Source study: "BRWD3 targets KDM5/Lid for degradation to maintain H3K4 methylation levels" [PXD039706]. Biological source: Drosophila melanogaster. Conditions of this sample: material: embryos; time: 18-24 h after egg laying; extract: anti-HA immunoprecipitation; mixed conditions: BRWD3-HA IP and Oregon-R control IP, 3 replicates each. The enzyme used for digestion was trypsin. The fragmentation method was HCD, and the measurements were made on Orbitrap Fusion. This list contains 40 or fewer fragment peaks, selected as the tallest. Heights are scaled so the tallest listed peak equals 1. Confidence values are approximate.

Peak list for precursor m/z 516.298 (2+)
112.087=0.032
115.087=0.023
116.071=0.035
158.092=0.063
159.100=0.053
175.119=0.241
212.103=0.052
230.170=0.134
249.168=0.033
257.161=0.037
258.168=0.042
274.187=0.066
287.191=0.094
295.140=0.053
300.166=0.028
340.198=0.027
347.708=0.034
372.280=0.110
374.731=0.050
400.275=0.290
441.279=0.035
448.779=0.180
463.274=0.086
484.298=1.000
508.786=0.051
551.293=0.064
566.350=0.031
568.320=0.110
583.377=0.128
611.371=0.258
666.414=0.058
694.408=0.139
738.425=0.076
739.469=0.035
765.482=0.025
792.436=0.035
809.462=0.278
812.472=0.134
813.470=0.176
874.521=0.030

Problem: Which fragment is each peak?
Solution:
- y1+ +R, 175.119
- y2+ +V, 274.187
- b1+ +[TMT6plex]-G, 287.191
- b2+ +L, 400.275
- b4+ +PN, 611.371
- y1-NH3+, 158.092
- y2-NH3+, 257.161
- y5-CH4SO+, 568.320
- b5-CH4SO+, 694.408
- a2+, 372.280
- a4+, 583.377
- parent-CH4SO++, 484.298
- R-NH3 immonium, 112.087
- cleaved tag, 230.170

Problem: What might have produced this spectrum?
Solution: [TMT6plex]-GLPNM[Oxidation]VR
Conf.: near certain

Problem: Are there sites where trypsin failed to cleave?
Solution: It has none.

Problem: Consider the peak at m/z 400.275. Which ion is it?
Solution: At m/z 400.275 the ion is b2+, which denotes the first 2 residues (GL), charge 1+.

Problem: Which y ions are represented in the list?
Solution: y1 and y2.